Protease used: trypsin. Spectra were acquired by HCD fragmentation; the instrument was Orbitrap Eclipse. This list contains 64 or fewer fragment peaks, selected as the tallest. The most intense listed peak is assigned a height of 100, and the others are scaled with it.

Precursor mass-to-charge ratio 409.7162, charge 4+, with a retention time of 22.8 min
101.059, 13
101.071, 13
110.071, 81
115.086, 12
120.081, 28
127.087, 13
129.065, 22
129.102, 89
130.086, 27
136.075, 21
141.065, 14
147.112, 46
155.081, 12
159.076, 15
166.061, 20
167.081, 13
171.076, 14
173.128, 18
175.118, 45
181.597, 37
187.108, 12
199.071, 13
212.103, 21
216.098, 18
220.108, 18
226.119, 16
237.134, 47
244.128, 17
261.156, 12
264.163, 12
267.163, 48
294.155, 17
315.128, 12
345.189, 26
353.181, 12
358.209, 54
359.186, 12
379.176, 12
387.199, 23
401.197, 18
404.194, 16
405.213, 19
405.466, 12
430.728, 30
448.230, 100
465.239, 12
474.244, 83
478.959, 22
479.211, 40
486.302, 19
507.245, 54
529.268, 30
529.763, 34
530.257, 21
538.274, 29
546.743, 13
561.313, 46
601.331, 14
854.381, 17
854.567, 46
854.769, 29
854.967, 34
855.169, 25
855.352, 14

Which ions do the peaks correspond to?
147.112 -> y1 | 261.156 -> y2 | 358.209 -> y3 | 486.302 -> y4 | 601.331 -> y5 | 430.728 -> y8++ | 474.244 -> y9++ | 538.274 -> y10++ | 359.186 -> y10+++ | 237.134 -> b2 | 294.155 -> b3 | 448.230 -> b5 | 561.313 -> b6 | 345.189 -> b7++ | 129.102 -> y1-H2O | 130.086 -> y1-NH3 | 244.128 -> y2-NH3 | 465.239 -> y9-H2O++ | 529.268 -> y10-H2O++ | 529.763 -> y10-NH3++ | 405.213 -> p-H2O++++ | 405.466 -> p-NH3++++ | 127.087 -> GP-CO internal | 141.065 -> GT-H2O internal | 155.081 -> GP internal | 159.076 -> GT internal | 212.103 -> PN internal | 216.098 -> QS internal | 101.071 -> imm(Q) | 110.071 -> imm(H)

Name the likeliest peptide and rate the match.
VHGPGIQSGTTN[Deamidated]KPNK [firm, 98%]

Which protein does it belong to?
Filamin-A (FLNA, P21333), residues 1360 to 1375.

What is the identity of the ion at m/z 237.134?
The peak at m/z 237.134 is b2: the first 2 residues (VH), charge 1+.

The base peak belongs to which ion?
That peak, m/z 448.230, is b5: the first 5 residues (VHGPG), charge 1+.

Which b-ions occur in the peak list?
b2, b3, b5, b6 and b7.